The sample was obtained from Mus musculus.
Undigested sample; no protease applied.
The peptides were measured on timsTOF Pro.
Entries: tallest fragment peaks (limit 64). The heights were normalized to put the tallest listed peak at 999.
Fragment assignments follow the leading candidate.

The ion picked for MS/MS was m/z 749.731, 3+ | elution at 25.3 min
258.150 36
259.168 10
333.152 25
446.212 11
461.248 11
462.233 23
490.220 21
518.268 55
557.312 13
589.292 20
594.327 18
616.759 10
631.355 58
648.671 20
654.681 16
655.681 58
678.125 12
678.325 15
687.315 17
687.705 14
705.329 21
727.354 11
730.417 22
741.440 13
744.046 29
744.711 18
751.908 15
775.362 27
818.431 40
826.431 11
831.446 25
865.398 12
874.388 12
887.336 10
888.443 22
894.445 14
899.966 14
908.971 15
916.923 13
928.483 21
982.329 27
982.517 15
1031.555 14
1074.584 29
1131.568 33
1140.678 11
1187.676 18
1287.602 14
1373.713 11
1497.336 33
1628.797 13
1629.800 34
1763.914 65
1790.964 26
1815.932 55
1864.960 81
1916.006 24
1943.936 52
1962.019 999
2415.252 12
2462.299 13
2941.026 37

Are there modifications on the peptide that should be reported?
No, none.

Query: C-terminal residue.
Glutamine, symbol Q.

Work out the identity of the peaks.
ion	m/z
y17	1962.019
y16	1864.960
y15	1763.914
y5	631.355
y4	518.268
y14++	818.431
prec-NH3+++	744.046
y9	1074.584
b6	775.362
y2	333.152
y6	730.417
y8-H2O	928.483
internal PTQYV	589.292
y10	1187.676
y12	1373.713
y3	461.248

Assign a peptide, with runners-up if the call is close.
{"WVPTQYVDAIKDTVLGKWQ": "99%"}